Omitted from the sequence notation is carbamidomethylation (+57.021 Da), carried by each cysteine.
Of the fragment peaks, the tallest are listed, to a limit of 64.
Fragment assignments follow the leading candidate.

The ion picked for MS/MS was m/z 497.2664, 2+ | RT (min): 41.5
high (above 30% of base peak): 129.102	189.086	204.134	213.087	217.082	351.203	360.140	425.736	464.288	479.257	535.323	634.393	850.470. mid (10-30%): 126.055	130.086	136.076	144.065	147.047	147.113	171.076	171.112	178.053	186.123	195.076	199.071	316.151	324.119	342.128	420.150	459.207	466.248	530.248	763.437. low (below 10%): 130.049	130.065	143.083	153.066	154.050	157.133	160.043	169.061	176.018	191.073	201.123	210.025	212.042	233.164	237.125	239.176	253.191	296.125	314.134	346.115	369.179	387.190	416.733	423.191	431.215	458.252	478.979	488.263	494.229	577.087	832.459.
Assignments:
y1-H2O: 129.102
y1-NH3: 130.086
b1: 144.065
y1: 147.113
internal VA: 171.112
y2-H2O: 186.123
internal SE-CO: 189.086
internal SE-H2O: 199.071
y2: 204.134
b2-H2O: 213.087
internal SE: 217.082
internal SEV: 316.151
b3-H2O: 342.128
y3: 351.203
b3: 360.140
internal SEVA: 387.190
y8-H2O^2: 416.733
y8^2: 425.736
a4: 431.215
b4: 459.207
y4: 464.288
precursor-H2O^2: 488.263
b5: 530.248
y5: 535.323
y6: 634.393
y7: 763.437
y8-H2O: 832.459
y8: 850.470
ID: [+42.0106]-TSEVALFGK (99%)
Mass error: +0.4 ppm
Explained intensity: 70%
Bonds covered: 8 of 8
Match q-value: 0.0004
Organism: Dictyostelium discoideum
Neutral mass: 992.518 Da
Stretches of unproven order: none

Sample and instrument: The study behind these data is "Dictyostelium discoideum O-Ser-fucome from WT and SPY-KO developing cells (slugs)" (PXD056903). Sample origin: Dictyostelium discoideum. The sample: strain: AX3; genotype: wild type; treatment: immunoprecipitation with anti-O-Ser-fucose antibody; extract: anti-FOS immunoprecipitate. The digestion used trypsin. MS2 spectra: HCD, acquired on Q Exactive Plus.